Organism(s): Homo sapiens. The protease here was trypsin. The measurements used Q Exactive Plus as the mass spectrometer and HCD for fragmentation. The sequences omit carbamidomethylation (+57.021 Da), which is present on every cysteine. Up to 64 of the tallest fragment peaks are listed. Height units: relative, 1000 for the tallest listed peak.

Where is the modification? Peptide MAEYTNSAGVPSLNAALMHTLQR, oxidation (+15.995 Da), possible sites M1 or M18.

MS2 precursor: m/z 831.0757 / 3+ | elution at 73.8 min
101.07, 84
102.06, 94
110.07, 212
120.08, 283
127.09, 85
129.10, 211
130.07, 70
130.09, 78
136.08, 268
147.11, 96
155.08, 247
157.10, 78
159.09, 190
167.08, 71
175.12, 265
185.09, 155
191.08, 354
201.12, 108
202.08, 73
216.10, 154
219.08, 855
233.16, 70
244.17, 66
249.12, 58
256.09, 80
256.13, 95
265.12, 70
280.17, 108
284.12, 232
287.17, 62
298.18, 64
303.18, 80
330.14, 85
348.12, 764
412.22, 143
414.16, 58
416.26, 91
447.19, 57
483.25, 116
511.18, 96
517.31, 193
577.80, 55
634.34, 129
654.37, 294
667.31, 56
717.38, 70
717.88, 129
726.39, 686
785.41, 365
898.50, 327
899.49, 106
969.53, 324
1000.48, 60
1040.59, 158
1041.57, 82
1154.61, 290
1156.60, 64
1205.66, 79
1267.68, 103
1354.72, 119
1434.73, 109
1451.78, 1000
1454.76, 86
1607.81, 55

Result: site M1, M[+15.9949]AEYTNSAGVPSLNAALMHTLQR. M1, not M18, is consistent with b2 at 219.08, b3 at 348.12 and y13 at 1451.78.

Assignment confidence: very strong
Fragment assignments: 175.12 is y1 | 303.18 is y2 | 416.26 is y3 | 517.31 is y4 | 654.37 is y5 | 785.41 is y6 | 898.50 is y7 | 969.53 is y8 | 1040.59 is y9 | 1154.61 is y10 | 577.80 is y10++ | 1267.68 is y11 | 634.34 is y11++ | 1354.72 is y12 | 1451.78 is y13 | 726.39 is y13++ | 219.08 is b2 | 348.12 is b3 | 511.18 is b4 | 1434.73 is y13-NH3 | 717.38 is y13-H2O++ | 717.88 is y13-NH3++ | 155.08 is b2-CH4SO | 284.12 is b3-CH4SO | 447.19 is b4-CH4SO | 191.08 is a2 | 129.10 is internal-GV-CO | 157.10 is internal-GV | 167.08 is internal-PS-H2O | 185.09 is internal-PS | 201.12 is internal-SL | 202.08 is internal-NS | 216.10 is internal-TN | 265.12 is internal-YT | 280.17 is internal-PSL-H2O | 298.18 is internal-PSL | 330.14 is internal-NSAG | 412.22 is internal-PSLN | 101.07 is imm(Q) | 102.06 is imm(E) | 110.07 is imm(H) | 136.08 is imm(Y)